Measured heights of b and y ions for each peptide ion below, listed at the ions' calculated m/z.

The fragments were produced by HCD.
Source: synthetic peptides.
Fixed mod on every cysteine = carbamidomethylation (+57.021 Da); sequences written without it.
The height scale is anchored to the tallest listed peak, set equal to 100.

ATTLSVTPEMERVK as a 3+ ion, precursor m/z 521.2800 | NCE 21
173.092 (16) (b2)
274.140 (2) (b3)
387.224 (1) (b4)
444.734 (10) (y7 2+)
474.256 (2) (b5)
495.258 (5) (y8 2+)
544.792 (9) (y9 2+)
588.308 (65) (y10 2+)
644.850 (34) (y11 2+)
674.372 (7) (b7)
695.374 (100) (y12 2+)
745.898 (7) (y13 2+)
888.461 (7) (y7)
989.508 (2) (y8)

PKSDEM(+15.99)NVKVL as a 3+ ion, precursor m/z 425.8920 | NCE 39
132.102 (100) (y1)
157.097 (2) (b3 2+)
214.611 (11) (b4 2+)
226.155 (64) (b2)
231.170 (28) (y2)
279.132 (3) (b5 2+)
313.187 (17) (b3)
352.650 (6) (b6 2+)
359.265 (51) (y3)
409.671 (5) (b7 2+)
428.214 (41) (b4)
458.334 (7) (y4)
459.205 (2) (b8 2+)
557.257 (19) (b5)
572.377 (3) (y5)
704.292 (10) (b6)
818.335 (13) (b7)
917.403 (4) (b8)

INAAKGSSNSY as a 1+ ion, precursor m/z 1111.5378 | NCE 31
228.134 (36) (b2)
269.113 (1) (y2)
299.171 (100) (b3)
370.208 (45) (b4)
383.156 (2) (y3)
470.188 (1) (y4)
498.303 (13) (b5)
555.325 (28) (b6)
614.242 (3) (y6)
642.357 (22) (b7)
729.389 (9) (b8)
742.337 (67) (y7)
813.374 (22) (y8)
843.432 (12) (b9)
884.411 (20) (y9)
930.464 (9) (b10)
998.454 (8) (y10)

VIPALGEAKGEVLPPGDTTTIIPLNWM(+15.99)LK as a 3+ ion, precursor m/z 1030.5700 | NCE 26
147.113 (2) (y1)
213.160 (1) (b2)
260.197 (2) (y2)
310.213 (55) (b3)
407.232 (1) (y3)
459.249 (7) (y7 2+)
515.791 (2) (y8 2+)
593.312 (4) (y4)
687.903 (6) (b14 2+)
707.354 (4) (y5)
736.430 (1) (b15 2+)
781.418 (2) (y13 2+)
820.439 (3) (y6)
822.454 (4) (b17 2+)
858.455 (36) (y15 2+)
872.978 (3) (b18 2+)
917.491 (88) (y7)
923.501 (5) (b19 2+)
974.025 (8) (b20 2+)
1013.058 (2) (y18 2+)
1030.567 (100) (b21 2+)
1065.594 (20) (b11)
1087.109 (6) (b22 2+)
1143.659 (10) (y9)
1244.707 (11) (y10)
1345.755 (4) (y11)
1374.799 (28) (b14)
1390.749 (36) (y26 2+)
1446.802 (4) (y12)
1618.851 (2) (y14)
1715.904 (10) (y15)

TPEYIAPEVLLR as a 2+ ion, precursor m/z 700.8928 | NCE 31
175.119 (20) (y1)
199.108 (36) (b2)
288.203 (5) (y2)
328.150 (42) (b3)
363.729 (6) (y6 2+)
401.287 (6) (y3)
491.214 (37) (b4)
500.355 (8) (y4)
604.298 (17) (b5)
650.369 (22) (y11 2+)
675.335 (9) (b6)
726.451 (81) (y6)
797.488 (100) (y7)
910.572 (65) (y8)
1073.635 (38) (y9)
1202.678 (24) (y10)

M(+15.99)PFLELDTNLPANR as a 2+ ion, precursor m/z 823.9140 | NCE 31
175.119 (14) (y1)
245.095 (44) (b2)
289.162 (3) (y2)
360.199 (7) (y3)
392.164 (43) (b3)
457.252 (93) (y4)
505.248 (15) (b4)
570.336 (14) (y5)
634.291 (13) (b5)
684.379 (19) (y6)
747.375 (4) (b6)
750.396 (9) (y13 2+)
785.426 (64) (y7)
900.453 (69) (y8)
1013.537 (74) (y9)
1142.580 (100) (y10)
1255.664 (66) (y11)
1402.733 (26) (y12)
1499.785 (10) (y13)

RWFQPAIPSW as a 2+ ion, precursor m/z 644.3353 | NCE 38
205.097 (38) (y1)
292.129 (100) (y2)
343.188 (3) (b2)
358.187 (4) (b5 2+)
389.182 (94) (y3)
393.706 (1) (b6 2+)
490.256 (8) (b3)
502.266 (3) (y4)
573.303 (6) (y5)
618.315 (38) (b4)
670.356 (1) (y6)
715.367 (4) (b5)
786.405 (67) (b6)
899.489 (52) (b7)
1083.573 (3) (b9)

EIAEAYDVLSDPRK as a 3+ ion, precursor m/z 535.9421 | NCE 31
147.113 (24) (y1)
243.134 (22) (b2)
258.150 (2) (y4 2+)
358.208 (4) (y6 2+)
400.267 (100) (y3)
407.743 (5) (y7 2+)
465.256 (9) (y8 2+)
546.788 (23) (y9 2+)
582.306 (48) (y10 2+)
602.326 (28) (y5)
646.828 (21) (y11 2+)
682.346 (33) (y12 2+)
715.410 (34) (y6)
738.888 (4) (y13 2+)
814.478 (17) (y7)
929.505 (25) (y8)
1092.568 (5) (y9)
1163.605 (4) (y10)

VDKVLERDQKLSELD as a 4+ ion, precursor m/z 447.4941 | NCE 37
134.045 (100) (y1)
215.103 (12) (b2)
247.129 (6) (y2)
343.198 (22) (b3)
442.258 (17) (b11 3+)
442.266 (17) (b4)
471.268 (3) (b12 3+)
478.264 (7) (b8 2+)
542.293 (8) (b9 2+)
555.350 (5) (b5)
606.341 (7) (b10 2+)
662.883 (3) (b11 2+)
673.352 (3) (y11 2+)
706.399 (5) (b12 2+)
955.521 (2) (b8)
1083.579 (5) (b9)

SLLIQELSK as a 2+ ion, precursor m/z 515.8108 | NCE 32
147.113 (11) (y1)
201.123 (100) (b2)
234.145 (21) (y2)
302.669 (2) (y5 2+)
314.207 (36) (b3)
347.229 (20) (y3)
359.211 (3) (y6 2+)
415.753 (3) (y7 2+)
427.292 (2) (b4)
476.271 (22) (y4)
604.330 (62) (y5)
684.393 (3) (b6)
717.414 (92) (y6)
830.498 (98) (y7)

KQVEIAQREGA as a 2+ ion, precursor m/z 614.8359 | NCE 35
257.161 (13) (b2)
356.229 (12) (b3)
399.229 (2) (b7 2+)
432.220 (7) (y4)
477.280 (2) (b8 2+)
485.272 (5) (b4)
560.279 (12) (y5)
570.312 (3) (b10 2+)
598.356 (5) (b5)
631.316 (43) (y6)
669.393 (3) (b6)
744.400 (34) (y7)
873.442 (56) (y8)
972.511 (100) (y9)
1100.569 (41) (y10)

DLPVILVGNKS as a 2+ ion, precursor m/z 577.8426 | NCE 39
106.050 (13) (y1)
229.118 (38) (b2)
234.145 (44) (y2)
326.171 (39) (b3)
348.188 (24) (y3)
405.209 (90) (y4)
425.239 (26) (b4)
463.787 (14) (y9 2+)
504.278 (88) (y5)
538.324 (11) (b5)
617.362 (86) (y6)
730.446 (100) (y7)
829.514 (30) (y8)
926.567 (30) (y9)

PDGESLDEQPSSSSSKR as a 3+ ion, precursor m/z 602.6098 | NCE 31
175.119 (12) (y1)
213.087 (20) (b2)
239.143 (3) (y4 2+)
270.108 (14) (b3)
282.659 (4) (y5 2+)
326.175 (10) (y6 2+)
390.246 (4) (y3)
399.151 (18) (b4)
418.217 (100) (y8 2+)
477.278 (11) (y4)
486.183 (7) (b5)
564.310 (18) (y5)
599.267 (13) (b6)
651.342 (31) (y6)
714.294 (31) (b7)
738.374 (30) (y7)
835.427 (95) (y8)
843.337 (23) (b8)
854.885 (6) (y16 2+)
971.395 (17) (b9)
1155.480 (2) (b11)

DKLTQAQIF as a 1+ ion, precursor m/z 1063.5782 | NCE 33
166.086 (27) (y1)
244.129 (55) (b2)
279.170 (20) (y2)
357.213 (67) (b3)
407.229 (11) (y3)
458.261 (45) (b4)
478.266 (7) (y4)
586.320 (52) (b5)
657.357 (84) (b6)
707.372 (9) (y6)
785.415 (100) (b7)
898.499 (70) (b8)